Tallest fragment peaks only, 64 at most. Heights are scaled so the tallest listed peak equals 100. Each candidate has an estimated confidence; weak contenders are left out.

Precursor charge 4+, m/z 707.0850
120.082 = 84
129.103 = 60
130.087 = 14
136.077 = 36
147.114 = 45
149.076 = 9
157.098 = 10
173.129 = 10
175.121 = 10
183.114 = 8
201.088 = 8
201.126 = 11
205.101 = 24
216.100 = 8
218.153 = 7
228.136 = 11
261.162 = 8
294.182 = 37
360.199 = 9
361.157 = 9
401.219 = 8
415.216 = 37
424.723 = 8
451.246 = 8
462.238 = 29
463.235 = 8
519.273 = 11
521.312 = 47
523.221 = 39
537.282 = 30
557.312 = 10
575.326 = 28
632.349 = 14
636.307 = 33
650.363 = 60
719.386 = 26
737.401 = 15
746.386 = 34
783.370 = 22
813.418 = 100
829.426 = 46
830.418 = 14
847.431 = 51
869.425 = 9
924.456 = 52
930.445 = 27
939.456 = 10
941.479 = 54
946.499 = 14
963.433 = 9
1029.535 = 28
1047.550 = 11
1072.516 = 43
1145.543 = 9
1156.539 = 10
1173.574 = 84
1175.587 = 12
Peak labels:
120.082  imm. F
129.103  y1-H2O
130.087  y1-NH3
147.114  y1
360.199  b8-H2O++
519.273  b6-H2O
523.221  y4
537.282  b6
632.349  b7-H2O
636.307  y5
650.363  b7
719.386  b8-H2O
737.401  b8
783.370  y6
930.445  y7
1145.543  y9
Best hit: HTGAGILSMANSGPNTNGSQFFIC(+57.02)TDK
Match confidence: strong
Chemical formula: C119H185N35O41S2
Theoretical neutral mass: 2824.2909 Da
Error: +7.1 ppm
Backbone bonds with an ion: 9 of 26
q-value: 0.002
From protein: Peptidyl-prolyl cis-trans isomerase CYP18-4 (CYP18-4, Q42406)
Position in protein: 99-125
Neutral mass: 2824.311 Da
Order not shown by the fragments: H1-I6, M9-G18, S19-Q20, C24-D26

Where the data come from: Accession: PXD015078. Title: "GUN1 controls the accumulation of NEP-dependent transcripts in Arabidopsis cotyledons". Organism: Arabidopsis thaliana. Recorded for this sample: strain: Col-0; genotype: wild type; material: seedlings (cotyledons); treatment: lincomycin; time: 6 days after sowing; extract: soluble protein fraction. Proteins were cut into peptides with trypsin. Instrument used: Q Exactive.